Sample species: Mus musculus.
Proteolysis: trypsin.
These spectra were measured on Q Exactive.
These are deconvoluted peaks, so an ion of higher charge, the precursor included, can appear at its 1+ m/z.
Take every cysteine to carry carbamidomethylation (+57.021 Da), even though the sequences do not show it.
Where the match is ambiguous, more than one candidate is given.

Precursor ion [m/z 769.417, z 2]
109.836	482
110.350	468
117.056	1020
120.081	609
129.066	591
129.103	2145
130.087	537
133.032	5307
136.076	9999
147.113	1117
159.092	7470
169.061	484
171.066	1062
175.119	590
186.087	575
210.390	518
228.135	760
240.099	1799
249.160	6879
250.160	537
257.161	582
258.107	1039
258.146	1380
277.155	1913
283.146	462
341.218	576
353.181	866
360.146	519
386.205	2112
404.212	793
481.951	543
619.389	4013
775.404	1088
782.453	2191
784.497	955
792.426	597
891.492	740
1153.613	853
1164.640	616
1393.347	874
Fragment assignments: y1 +K at 147.113, y3 +EQ at 404.212, y6 +QFI at 792.426, y7 +V at 891.492, b2 +LY at 277.155, y1-H2O at 129.103, y1-NH3 at 130.087, y2-H2O at 257.161, y2-NH3 at 258.146, y3-H2O at 386.205, y6-NH3 at 775.404, a2 at 249.160, VQ internal at 228.135, EQ-H2O internal at 240.099, EQ internal at 258.107, QLV internal at 341.218, immonium F at 120.081, immonium Y at 136.076
Proposed sequence: LYEQLVQFIEQK (0.90)
Modifications: none
Calculated monoisotopic mass: 1536.8188 Da
Explained intensity: 53%
Bond coverage: 5 of 11
Order not fixed by the main ion series: L1-Y2, E3-L5, Q7-I9, E10-Q11